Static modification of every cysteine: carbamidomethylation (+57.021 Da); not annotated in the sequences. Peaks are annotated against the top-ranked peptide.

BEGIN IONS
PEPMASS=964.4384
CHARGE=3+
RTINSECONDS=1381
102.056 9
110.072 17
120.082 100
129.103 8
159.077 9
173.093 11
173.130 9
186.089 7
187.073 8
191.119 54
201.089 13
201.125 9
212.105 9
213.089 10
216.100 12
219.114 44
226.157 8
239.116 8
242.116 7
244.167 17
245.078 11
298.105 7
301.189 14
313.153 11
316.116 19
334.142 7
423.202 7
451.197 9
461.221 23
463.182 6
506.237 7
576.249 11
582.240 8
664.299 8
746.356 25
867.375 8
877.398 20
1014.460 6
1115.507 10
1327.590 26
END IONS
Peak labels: 244.167 is y2 | 301.189 is y3 | 461.221 is y4 | 576.249 is y5 | 746.356 is y7 | 877.398 is y8 | 1014.460 is y9 | 1115.507 is y10 | 1327.590 is y12 | 664.299 is y12²⁺ | 219.114 is b2 | 463.182 is b4 | 129.103 is y1-H2O | 226.157 is y2-H2O | 191.119 is a2 | 159.077 is int TG | 173.093 is int TA | 173.130 is int TV-CO | 186.089 is int AN | 187.073 is int DA | 201.089 is int AE | 201.125 is int TV | 213.089 is int PD | 216.100 is int NT | 239.116 is int TH | 245.078 is int ED | 298.105 is int AED-H2O | 316.116 is int AED | 451.197 is int PDTH | 582.240 is int PDTHM | 102.056 is E immonium | 110.072 is H immonium | 120.082 is F immonium
Best hit: FAEDANTGTATVESGIPDTHMGLDCGPK (probable)
Chemical formula: C120H187N33O46S2 | Monoisotopic mass: 2890.2749 Da | Error: +6.4 ppm | Matched intensity: 91% | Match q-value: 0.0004 | Order not shown by the fragments: F1-A2, E3-D4, A5-I16, P17-D18, G22-L23, P27-K28

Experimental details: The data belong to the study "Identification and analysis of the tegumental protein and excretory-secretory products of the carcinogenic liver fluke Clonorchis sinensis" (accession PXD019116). The study's record names Rattus norvegicus and Clonorchis sinensis. Proteins in urea lysis buffer were acetone precipitated, reduced, alkylated and trypsin digested, then desalted on Strata X SPE. NanoLC (EASY-nLC 1000, C18) coupled to an LTQ Orbitrap Elite, data-dependent top-20 HCD. Experimental condition: time: adult stage. Cleavage enzyme: trypsin. The instrument was LTQ Orbitrap Elite.